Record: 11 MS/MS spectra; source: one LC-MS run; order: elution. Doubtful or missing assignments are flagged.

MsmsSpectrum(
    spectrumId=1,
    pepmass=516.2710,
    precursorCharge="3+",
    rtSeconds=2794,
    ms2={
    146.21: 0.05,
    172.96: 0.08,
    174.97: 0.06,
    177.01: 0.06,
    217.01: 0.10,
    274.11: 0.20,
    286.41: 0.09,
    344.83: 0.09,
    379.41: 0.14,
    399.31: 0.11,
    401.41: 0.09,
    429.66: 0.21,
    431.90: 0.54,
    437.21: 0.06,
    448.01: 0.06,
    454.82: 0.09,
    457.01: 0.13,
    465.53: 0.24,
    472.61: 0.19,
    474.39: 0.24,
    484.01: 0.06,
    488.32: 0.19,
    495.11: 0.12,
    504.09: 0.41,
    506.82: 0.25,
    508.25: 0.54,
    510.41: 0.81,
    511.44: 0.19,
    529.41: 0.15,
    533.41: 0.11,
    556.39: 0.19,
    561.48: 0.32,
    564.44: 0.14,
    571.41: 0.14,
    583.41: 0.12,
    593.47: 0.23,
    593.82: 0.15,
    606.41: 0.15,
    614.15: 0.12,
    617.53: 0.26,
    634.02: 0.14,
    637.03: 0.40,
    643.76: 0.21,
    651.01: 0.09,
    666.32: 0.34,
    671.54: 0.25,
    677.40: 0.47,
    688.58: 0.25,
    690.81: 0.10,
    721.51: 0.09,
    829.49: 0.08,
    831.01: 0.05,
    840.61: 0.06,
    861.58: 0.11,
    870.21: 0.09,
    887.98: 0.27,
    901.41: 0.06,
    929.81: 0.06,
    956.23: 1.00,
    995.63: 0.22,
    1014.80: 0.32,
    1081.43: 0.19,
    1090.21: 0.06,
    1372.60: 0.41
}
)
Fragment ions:
y2 274.11
y5 617.53
y7 2+ 401.41
y10 1014.80
y10 2+ 508.25
b12 929.81
b12 2+ 465.53
b13 2+ 529.41
b14 2+ 593.47
b15 2+ 637.03
y6-NH3 671.54
b8-H2O 2+ 286.41
b16-H2O 2+ 677.40
b9 2+ or y6 2+ 344.83
y6 or b9 688.58
prec-H2O 3+ 510.41
Best hit: TASSGGAGVGIAQQSVR isolated at M+1
Match probability: 0.99

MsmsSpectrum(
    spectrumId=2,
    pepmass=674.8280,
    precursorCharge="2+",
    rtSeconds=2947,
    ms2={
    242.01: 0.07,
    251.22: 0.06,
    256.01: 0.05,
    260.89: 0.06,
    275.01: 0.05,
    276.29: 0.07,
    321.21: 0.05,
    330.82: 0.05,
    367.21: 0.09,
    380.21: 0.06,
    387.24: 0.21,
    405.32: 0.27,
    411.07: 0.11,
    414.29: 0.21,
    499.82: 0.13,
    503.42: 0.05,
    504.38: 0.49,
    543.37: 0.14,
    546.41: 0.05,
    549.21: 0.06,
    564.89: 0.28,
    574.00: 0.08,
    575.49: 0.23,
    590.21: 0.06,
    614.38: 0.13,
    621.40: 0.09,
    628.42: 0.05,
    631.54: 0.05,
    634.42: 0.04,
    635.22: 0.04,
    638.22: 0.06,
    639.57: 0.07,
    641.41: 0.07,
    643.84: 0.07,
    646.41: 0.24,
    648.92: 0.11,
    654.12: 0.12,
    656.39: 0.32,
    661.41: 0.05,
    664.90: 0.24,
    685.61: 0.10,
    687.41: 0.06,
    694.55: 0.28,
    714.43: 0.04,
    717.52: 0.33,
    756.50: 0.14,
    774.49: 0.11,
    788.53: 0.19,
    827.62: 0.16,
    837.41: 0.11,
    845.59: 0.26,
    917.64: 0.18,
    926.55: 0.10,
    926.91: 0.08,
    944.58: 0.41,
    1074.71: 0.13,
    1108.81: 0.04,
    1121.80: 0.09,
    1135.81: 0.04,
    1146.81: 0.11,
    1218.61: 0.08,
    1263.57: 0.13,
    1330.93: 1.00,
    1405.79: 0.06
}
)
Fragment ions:
y2 276.29
y3 405.32
y4 504.38
y5 575.49
y6 646.41
y7 717.52
y8 788.53
y9 917.64
y12 1146.81
y12 2+ 574.00
b9 774.49
b10 845.59
b11 944.58
y3-H2O 387.24
y6-H2O 628.42
y12-H2O 2+ 564.89
b5-H2O 414.29
b6-H2O 543.37
b7-H2O 614.38
b9-H2O 756.50
b11-H2O 926.55
Best hit: MAAGTEAAAAVEEK
Match probability: 0.99

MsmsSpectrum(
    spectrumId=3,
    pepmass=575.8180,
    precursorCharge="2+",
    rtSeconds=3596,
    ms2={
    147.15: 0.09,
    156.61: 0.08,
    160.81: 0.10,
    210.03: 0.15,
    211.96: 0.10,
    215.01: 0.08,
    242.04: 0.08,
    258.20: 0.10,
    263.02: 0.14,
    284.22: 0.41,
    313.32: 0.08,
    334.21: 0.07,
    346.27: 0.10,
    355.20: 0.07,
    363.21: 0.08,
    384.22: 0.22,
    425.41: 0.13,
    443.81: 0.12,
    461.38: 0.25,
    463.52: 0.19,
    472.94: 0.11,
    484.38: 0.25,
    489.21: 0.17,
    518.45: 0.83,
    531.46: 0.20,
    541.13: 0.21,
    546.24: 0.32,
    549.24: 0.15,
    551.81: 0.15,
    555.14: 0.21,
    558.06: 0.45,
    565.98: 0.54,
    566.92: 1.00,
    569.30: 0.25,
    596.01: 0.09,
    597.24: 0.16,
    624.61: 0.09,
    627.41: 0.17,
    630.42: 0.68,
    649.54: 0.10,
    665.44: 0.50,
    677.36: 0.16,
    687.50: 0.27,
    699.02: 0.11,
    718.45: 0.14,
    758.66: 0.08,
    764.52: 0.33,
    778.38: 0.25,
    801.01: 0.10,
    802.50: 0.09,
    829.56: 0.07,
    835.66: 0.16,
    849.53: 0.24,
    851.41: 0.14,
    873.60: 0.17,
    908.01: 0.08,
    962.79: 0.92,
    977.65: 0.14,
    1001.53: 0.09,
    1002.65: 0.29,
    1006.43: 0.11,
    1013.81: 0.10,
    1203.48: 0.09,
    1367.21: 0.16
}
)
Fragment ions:
y1 147.15
y3 346.27
y4 461.38
y5 518.45
y6 665.44
y7 764.52
y8 835.66
y10 977.65
b4 313.32
b5 384.22
b7 630.42
b8 687.50
b9 802.50
b10 873.60
b11 1001.53
y2-NH3 258.20
Best hit: AVAAAVFGDAQK isolated at M+3
Match probability: 0.99

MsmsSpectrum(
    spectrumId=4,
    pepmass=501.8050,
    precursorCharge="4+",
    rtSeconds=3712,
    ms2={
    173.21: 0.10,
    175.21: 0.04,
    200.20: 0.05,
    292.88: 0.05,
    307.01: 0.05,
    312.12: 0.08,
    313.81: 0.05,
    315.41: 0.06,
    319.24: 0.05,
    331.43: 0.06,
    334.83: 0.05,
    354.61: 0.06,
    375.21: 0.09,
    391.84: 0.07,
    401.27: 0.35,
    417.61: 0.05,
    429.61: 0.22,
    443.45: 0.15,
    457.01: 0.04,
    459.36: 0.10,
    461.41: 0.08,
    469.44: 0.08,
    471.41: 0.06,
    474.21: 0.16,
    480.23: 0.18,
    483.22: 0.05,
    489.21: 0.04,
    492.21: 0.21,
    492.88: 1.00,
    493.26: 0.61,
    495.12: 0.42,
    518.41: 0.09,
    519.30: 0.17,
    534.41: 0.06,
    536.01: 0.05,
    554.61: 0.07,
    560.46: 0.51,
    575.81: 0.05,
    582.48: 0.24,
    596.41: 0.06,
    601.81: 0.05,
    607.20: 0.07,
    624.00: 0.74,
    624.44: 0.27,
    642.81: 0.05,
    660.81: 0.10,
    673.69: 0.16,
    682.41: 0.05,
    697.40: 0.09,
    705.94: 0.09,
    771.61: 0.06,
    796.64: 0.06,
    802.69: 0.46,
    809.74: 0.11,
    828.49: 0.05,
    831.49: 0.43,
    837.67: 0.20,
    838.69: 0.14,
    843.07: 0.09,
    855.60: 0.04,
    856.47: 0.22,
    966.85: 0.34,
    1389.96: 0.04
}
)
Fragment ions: nothing assigned
Best hit: not identified

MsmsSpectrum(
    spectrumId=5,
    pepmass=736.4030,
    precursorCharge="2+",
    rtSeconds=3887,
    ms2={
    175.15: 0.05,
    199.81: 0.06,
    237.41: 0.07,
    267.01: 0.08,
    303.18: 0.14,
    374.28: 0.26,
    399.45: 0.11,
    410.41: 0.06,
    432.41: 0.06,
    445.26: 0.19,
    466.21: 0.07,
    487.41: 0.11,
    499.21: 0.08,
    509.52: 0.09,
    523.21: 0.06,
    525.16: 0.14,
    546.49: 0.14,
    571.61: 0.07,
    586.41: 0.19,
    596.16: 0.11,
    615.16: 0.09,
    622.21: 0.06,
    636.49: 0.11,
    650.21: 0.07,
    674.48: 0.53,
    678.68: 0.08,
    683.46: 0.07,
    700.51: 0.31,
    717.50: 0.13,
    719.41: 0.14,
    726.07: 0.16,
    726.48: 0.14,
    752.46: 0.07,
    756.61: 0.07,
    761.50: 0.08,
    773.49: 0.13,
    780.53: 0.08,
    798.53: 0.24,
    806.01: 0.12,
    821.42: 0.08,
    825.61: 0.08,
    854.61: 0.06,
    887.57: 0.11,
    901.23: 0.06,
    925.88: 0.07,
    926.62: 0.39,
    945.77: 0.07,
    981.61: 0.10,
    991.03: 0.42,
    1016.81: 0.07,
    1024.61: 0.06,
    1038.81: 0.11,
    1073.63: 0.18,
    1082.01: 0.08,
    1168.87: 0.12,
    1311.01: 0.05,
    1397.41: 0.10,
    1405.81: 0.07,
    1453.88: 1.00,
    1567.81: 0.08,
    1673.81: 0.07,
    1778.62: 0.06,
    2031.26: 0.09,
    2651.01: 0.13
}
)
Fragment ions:
y1 175.15
y2 303.18
y3 374.28
y4 445.26
y5 546.49
y7 674.48
y8 773.49
y12 1073.63
y14 2+ 636.49
b4 399.45
b9 798.53
b11 926.62
y8-NH3 756.61
b9-H2O 780.53
Best hit: VTVVGAGN[+0.9840]VGATAAQR
Match probability: 0.80
Close rivals: something else 0.20

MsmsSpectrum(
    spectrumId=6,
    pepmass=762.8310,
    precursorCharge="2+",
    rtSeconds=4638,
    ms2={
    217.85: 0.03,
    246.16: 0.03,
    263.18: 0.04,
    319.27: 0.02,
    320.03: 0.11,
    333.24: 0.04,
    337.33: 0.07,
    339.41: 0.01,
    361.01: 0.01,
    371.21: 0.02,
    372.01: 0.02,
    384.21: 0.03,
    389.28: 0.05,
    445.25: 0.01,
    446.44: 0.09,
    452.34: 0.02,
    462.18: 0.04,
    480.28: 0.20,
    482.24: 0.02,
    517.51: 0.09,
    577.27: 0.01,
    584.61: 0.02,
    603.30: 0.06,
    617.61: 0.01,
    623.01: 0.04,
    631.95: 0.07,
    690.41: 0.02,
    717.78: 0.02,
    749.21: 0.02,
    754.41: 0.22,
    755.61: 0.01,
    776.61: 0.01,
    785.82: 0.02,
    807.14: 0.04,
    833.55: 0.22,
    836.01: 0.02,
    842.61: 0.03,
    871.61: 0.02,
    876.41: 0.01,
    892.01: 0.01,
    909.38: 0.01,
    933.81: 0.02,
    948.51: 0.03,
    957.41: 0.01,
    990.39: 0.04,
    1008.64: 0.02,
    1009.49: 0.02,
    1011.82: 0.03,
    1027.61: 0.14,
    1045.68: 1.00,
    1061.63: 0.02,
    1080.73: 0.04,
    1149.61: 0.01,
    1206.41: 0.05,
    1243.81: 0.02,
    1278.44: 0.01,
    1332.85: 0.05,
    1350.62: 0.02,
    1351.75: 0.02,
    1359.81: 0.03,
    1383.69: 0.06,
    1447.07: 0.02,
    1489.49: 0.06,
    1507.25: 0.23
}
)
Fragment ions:
y4 446.44
y5 517.51
y8 833.55
y9 948.51
y10 1045.68
y11 2+ 603.30
y12 2+ 631.95
b2 263.18
b3 320.03
b4 480.28
b7 749.21
b8 909.38
b13 1350.62
y10-H2O 1027.61
y12-H2O 2+ 623.01
y13-H2O 1359.81
b4-H2O 462.18
b9-H2O 990.39
Best hit: FDGC[+57.0215]PN[+0.9840]GC[+57.0215]VASIAR
Match probability: 0.99

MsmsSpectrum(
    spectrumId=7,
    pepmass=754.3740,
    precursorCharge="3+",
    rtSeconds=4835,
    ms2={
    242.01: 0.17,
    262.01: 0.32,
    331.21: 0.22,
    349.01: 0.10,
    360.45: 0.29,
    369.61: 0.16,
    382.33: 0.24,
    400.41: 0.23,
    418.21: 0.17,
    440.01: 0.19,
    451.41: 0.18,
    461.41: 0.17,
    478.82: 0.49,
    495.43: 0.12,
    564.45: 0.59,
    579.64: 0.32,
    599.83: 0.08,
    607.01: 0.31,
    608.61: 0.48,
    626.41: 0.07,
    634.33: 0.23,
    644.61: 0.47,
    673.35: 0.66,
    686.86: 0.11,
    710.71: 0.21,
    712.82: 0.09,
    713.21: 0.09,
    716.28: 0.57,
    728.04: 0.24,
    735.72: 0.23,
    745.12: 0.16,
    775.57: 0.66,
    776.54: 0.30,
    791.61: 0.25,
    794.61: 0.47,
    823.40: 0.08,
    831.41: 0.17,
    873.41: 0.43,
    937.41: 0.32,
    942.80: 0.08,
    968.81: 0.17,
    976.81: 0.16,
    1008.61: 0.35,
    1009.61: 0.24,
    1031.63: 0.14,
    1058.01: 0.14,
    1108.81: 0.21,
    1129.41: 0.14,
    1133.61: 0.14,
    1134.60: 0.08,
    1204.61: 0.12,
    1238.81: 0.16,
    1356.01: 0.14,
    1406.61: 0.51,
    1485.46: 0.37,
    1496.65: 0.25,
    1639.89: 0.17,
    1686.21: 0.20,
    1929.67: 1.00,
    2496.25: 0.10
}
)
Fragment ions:
y8 2+ 478.82
y10 2+ 564.45
y14 2+ 794.61
y18 3+ 673.35
y19 3+ 716.28
b3 331.21
b7 775.57
b10 1133.61
b19 2+ 1058.01
b8-NH3 873.41
y17 3+ or b12-H2O 2+ 644.61
b7 isotope 776.54
b10 isotope 1134.60
Best hit: DQSPFVTDKDGN[+0.9840]PMEKNPLK
Match probability: 0.40
Close rivals: DQSPFVTDKDGNPMEKN[+0.9840]PLK 0.05; DQSPFVTDKDGNPMEKNPLK isolated at M+1 0.05; something else 0.50

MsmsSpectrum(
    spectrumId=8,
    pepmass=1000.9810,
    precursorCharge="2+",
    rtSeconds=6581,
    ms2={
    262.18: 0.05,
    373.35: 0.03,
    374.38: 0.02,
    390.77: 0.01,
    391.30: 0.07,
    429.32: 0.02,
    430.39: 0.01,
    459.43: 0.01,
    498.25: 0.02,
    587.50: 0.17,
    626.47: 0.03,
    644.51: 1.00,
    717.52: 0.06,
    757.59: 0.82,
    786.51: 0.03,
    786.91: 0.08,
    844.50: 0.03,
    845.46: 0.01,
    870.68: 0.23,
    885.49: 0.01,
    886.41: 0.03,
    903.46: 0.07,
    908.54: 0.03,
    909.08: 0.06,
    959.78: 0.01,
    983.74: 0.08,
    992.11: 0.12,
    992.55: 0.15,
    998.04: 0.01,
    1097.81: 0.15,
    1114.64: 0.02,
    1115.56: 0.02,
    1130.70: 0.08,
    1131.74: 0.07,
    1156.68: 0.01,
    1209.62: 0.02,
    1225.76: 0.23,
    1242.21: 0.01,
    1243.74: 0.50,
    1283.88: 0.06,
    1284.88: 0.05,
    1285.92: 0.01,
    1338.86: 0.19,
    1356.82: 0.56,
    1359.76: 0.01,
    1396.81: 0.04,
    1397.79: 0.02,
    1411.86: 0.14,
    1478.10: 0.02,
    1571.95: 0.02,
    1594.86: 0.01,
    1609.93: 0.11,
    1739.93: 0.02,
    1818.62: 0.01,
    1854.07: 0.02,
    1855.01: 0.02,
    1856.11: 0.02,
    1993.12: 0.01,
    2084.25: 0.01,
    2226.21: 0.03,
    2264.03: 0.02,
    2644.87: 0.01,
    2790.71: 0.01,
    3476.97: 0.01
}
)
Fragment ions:
y2 262.18
y3 391.30
y5 587.50
y6 644.51
y7 757.59
y8 870.68
y9 983.74
y10 1097.81
y12 1283.88
y13 1411.86
y14 1571.95
y14 2+ 786.51
y16 2+ 908.54
b4 429.32
b6 717.52
b8 903.46
b10 1130.70
b11 1243.74
b12 1356.82
b15 1609.93
b17 1854.07
y3-H2O 373.35
y6-H2O 626.47
b8-H2O 885.49
b8-NH3 886.41
b11-H2O 1225.76
b12-H2O 1338.86
b13-NH3 1396.81
y12 isotope 1284.88
b13-NH3 isotope 1397.79
b17 isotope 1855.01
Best hit: IAEDC[+57.0215]QGENLILGPVEDK isolated at M+1
Match probability: 0.95

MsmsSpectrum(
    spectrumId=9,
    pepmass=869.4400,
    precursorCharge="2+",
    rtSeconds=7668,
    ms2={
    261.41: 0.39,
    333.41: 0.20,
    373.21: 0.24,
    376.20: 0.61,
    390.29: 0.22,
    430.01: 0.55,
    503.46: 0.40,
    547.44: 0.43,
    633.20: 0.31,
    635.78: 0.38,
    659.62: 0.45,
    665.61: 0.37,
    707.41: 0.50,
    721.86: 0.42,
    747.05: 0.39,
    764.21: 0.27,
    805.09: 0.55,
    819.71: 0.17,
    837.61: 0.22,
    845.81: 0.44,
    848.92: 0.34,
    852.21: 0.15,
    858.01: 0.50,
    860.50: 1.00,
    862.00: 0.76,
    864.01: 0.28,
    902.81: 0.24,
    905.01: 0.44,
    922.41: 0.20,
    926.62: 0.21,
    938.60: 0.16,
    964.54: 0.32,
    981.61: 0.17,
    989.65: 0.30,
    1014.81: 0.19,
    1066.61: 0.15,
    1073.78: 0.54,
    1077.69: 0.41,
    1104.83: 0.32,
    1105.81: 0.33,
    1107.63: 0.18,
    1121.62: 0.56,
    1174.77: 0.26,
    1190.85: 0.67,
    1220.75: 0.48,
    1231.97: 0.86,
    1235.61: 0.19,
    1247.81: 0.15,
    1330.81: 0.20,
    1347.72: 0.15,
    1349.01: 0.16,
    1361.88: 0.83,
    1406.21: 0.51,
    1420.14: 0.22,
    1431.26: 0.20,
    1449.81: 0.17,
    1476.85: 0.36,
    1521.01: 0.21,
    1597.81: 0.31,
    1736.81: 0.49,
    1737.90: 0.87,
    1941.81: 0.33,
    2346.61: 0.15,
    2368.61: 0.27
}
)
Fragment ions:
y3 390.29
y4 503.46
y8 989.65
y9 1104.83
y12 1420.14
b6 633.20
b10 1121.62
b12 1347.72
y3-NH3 373.21
Best hit: M[+15.9949]VASLDDPYILINEK isolated at M+1
Match probability: 0.75
Close rivals: something else 0.25

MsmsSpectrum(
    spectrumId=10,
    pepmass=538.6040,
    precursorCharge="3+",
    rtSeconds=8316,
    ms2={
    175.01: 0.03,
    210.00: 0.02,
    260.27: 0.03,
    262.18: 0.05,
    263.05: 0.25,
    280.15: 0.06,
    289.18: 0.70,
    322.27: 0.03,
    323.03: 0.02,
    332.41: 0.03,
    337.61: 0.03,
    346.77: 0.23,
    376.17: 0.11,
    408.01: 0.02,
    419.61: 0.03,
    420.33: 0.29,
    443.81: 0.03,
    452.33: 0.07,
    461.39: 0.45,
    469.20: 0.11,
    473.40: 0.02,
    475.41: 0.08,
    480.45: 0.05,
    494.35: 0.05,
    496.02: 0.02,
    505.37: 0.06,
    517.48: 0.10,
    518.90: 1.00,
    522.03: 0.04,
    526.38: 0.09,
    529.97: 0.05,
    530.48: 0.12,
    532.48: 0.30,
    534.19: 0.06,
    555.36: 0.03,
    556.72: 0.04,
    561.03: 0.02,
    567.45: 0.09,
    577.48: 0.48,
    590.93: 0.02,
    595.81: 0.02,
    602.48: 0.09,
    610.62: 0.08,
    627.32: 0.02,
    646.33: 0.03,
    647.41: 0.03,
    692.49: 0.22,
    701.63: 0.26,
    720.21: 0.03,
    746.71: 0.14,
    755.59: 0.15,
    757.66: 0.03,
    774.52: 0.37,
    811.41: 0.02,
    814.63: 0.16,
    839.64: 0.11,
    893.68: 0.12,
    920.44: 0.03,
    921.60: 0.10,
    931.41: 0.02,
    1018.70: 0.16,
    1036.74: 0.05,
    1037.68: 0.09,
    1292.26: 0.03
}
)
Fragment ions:
y2 322.27
y4 480.45
y5 577.48
y5 2+ 289.18
y6 692.49
y6 2+ 346.77
y7 839.64
y7 2+ 420.33
b6 774.52
b7 921.60
b7 2+ 461.39
b8 1036.74
b8 2+ 518.90
b9 2+ 567.45
b12 2+ 720.21
b7-H2O 2+ 452.33
b8-H2O 1018.70
prec-H2O 3+ 532.48
Best hit: ERLDLFFDPGTFR isolated at M+1
Match probability: 0.99

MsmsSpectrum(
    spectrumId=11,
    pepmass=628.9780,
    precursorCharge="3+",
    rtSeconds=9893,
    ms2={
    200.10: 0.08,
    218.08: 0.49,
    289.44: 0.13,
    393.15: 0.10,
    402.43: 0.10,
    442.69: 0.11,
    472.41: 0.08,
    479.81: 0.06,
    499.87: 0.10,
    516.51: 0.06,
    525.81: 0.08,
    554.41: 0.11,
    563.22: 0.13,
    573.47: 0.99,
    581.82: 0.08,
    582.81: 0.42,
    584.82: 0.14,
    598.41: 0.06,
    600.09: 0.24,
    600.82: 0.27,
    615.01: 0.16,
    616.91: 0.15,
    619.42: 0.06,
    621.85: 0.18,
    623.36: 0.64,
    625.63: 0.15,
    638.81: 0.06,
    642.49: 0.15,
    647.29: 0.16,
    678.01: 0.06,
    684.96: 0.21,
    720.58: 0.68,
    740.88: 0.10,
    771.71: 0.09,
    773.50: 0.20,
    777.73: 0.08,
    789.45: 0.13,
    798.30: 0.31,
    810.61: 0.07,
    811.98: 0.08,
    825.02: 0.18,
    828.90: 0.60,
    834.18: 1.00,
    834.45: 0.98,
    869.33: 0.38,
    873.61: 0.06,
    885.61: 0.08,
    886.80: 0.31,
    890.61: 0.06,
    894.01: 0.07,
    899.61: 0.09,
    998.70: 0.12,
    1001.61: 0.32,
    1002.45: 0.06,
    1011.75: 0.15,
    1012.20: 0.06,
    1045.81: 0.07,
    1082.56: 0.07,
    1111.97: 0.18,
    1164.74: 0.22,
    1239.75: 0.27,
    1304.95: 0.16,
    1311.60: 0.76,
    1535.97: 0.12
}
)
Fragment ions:
y2 218.08
y3 289.44
y4 402.43
y5 516.51
y6 573.47
y7 720.58
y8 2+ 442.69
y9 998.70
y9 2+ 499.87
y15 2+ 828.90
y16 2+ 885.61
b7 773.50
b8 886.80
b9 1001.61
b10 1164.74
b10 2+ 582.81
b11 1311.60
b12 2+ 684.96
b14 2+ 798.30
b15 2+ 834.18
b16 2+ 869.33
b6-H2O 642.49
b14-H2O 2+ 789.45
b15-H2O 2+ 825.02
b9 isotope 1002.45
Best hit: NLSSEEIIDYFGNLAAK isolated at M+1
Match probability: 0.99

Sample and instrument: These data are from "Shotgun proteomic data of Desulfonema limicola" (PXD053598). The material is from Desulfonema limicola str. Jadebusen. The protease here was trypsin. The spectra were recorded on Bruker Daltonics amaZon series. The fragment scans are low resolution (about ±0.5 m/z).